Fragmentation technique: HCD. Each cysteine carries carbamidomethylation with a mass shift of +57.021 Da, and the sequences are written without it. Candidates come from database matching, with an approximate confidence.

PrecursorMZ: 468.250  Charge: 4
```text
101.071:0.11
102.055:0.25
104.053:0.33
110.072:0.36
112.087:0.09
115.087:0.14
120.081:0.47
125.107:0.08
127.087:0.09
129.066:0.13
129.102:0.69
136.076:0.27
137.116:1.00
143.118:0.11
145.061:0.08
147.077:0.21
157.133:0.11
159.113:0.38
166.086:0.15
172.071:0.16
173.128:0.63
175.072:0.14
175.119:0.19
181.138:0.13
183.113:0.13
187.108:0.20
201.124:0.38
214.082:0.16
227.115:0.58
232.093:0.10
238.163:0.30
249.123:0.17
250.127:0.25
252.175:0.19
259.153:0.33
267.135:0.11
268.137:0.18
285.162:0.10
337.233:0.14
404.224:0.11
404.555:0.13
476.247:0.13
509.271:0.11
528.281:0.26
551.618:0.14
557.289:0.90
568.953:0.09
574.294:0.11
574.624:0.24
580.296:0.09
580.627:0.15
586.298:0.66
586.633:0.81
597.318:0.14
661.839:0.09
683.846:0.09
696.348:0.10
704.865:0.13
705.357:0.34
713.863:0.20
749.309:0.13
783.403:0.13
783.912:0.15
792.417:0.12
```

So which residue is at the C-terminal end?
Arginine (R)

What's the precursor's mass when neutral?
In daltons, 1868.971, from (m/z − 1.00728) × 4.

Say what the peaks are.
557.289  y14 3+
586.633  y15 3+ 13C
586.298  y15 3+
173.128  a2
201.124  b2
110.072  imm H
705.357  y11-NH3 2+
259.153  y3 2+
528.281  y13 3+
102.055  imm E
713.863  y11 2+
175.119  y1
214.082  SSG-H2O internal
783.912  y13-NH3 2+ 13C
597.318  y9-NH3 2+
404.555  y9 3+ 13C
704.865  y11-H2O 2+
783.403  y13-NH3 2+
183.113  b2-H2O
476.247  y11 3+
509.271  y12 3+
404.224  y9 3+
232.093  SSG internal
661.839  y10-NH3 2+
112.087  imm R-NH3

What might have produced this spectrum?
LSSGVSEIRHTADRWR (0.99)

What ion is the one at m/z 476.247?
Identity of m/z 476.247: y11 3+ - the last 11 residues (SEIRHTADRWR), charge 3+.

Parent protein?
Heat shock protein beta-1 (HSPB1, P04792), residues 81 to 96.

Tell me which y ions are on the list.
y1, y3, y9, y11, y12, y13, y14 and y15.

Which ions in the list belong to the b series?
b2.